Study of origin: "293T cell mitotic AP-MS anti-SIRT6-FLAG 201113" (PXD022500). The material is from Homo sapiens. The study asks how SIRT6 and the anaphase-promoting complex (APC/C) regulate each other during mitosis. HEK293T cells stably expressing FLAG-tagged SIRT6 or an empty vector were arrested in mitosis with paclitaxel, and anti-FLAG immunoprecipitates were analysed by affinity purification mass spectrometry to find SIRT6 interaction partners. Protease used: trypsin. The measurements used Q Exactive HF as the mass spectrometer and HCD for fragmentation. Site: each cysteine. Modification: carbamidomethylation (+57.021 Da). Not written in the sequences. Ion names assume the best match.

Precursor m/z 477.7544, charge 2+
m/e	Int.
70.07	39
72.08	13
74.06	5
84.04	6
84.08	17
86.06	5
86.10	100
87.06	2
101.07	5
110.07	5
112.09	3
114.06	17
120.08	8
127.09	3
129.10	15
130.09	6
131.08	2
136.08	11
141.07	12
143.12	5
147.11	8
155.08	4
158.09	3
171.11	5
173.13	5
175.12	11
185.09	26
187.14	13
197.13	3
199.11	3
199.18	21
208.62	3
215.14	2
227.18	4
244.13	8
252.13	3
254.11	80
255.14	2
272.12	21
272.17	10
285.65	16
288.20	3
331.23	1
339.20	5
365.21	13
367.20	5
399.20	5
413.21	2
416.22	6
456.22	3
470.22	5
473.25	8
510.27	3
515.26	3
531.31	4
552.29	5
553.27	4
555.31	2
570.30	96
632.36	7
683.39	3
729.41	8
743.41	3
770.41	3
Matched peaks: {"86.10": "immonium L/I", "570.30": "y6", "254.11": "b3-H2O", "70.07": "immonium P", "185.09": "b2", "272.12": "b3", "114.06": "b1", "285.65": "y6²⁺", "175.12": "y1", "244.13": "a3", "473.25": "y5", "416.22": "y4", "367.20": "b4-H2O", "86.06": "a1", "399.20": "y4-NH3", "552.29": "y6-H2O", "155.08": "internal PG", "553.27": "y6-NH3", "127.09": "internal PG-CO", "158.09": "y1-NH3", "683.39": "y7", "456.22": "y5-NH3", "770.41": "y8", "252.13": "internal PGP", "112.09": "immonium R-NH3"}
Hits: {"(ac)-AASLPGPGSR": "almost certain, 99%"}
Elemental formula: C40H67N13O14 | Calculated monoisotopic mass: 953.4930 Da | Bond coverage: 7 of 9 | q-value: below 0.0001 | Protein match: Serine/threonine-protein kinase haspin (HASPIN, Q8TF76) | Position in protein: 2-11 | Organism: Homo sapiens | Measured neutral mass: 953.494 Da | Order not shown by the fragments: P7-S9